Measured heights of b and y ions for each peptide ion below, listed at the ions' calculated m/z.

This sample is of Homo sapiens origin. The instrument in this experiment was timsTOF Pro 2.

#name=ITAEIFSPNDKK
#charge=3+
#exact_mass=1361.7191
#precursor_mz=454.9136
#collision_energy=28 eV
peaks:
275.208 -> 23 y2
286.176 -> 25 b3
344.685 -> 38 y6(2+)
390.235 -> 38 y3
415.219 -> 28 b4
418.219 -> 13 y7(2+)
504.278 -> 46 y4
528.303 -> 23 b5
574.801 -> 38 y10(2+)
601.330 -> 100 y5
625.325 -> 7 y11(2+)
688.362 -> 39 y6
762.403 -> 38 b7
835.431 -> 39 y7
859.456 -> 26 b8
948.515 -> 36 y8
1077.557 -> 26 y9

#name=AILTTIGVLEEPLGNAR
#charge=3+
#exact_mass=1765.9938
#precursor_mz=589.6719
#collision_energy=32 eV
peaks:
298.213 -> 49 b3
314.182 -> 100 y6(2+)
360.199 -> 38 y3
417.220 -> 60 y4
530.305 -> 45 y5
627.357 -> 48 y6
670.413 -> 65 b7
735.402 -> 54 y14(2+)
756.400 -> 55 y7
769.482 -> 36 b8
885.442 -> 42 y8
998.527 -> 36 y9
1154.616 -> 42 y11

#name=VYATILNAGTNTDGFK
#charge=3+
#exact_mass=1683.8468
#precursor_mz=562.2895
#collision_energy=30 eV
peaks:
351.203 -> 42 y3
466.230 -> 64 y4
548.308 -> 60 b5
567.277 -> 40 y5
661.392 -> 60 b6
681.320 -> 100 y6
775.435 -> 33 b7
782.368 -> 46 y7
839.389 -> 63 y8
910.427 -> 35 y9
1024.469 -> 43 y10
1334.659 -> 20 b13

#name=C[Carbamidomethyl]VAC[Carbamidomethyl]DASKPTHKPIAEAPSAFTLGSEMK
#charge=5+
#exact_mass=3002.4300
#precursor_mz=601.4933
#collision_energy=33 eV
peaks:
278.153 -> 28 y2
331.143 -> 20 b3
491.174 -> 30 b4
494.228 -> 33 y4
495.213 -> 10 b9(2+)
551.249 -> 100 y5
606.201 -> 32 b5
664.333 -> 65 y6
678.313 -> 40 b12(2+)
764.270 -> 35 b7
765.381 -> 30 y7
776.390 -> 10 y15(2+)
824.916 -> 36 y16(2+)
912.450 -> 30 y8
918.940 -> 33 b17(2+)
967.467 -> 37 b18(2+)
983.487 -> 8 y9
1010.983 -> 37 b19(2+)
1046.501 -> 31 b20(2+)
1070.519 -> 37 y10

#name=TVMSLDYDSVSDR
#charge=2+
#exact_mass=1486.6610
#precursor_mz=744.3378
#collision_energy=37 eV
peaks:
332.164 -> 64 b3
563.278 -> 25 y5
678.305 -> 100 y6
841.369 -> 26 y7
956.396 -> 36 y8
1069.480 -> 52 y9
1156.512 -> 64 y10
1287.552 -> 12 y11

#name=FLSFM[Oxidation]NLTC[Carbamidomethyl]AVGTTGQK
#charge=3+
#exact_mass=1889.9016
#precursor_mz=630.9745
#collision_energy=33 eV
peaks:
433.241 -> 54 y4
534.288 -> 30 y5
591.310 -> 64 y6
690.378 -> 74 y7
756.339 -> 100 b6
761.415 -> 80 y8
869.423 -> 60 b7
921.446 -> 90 y9
1022.494 -> 49 y10
1201.538 -> 32 b10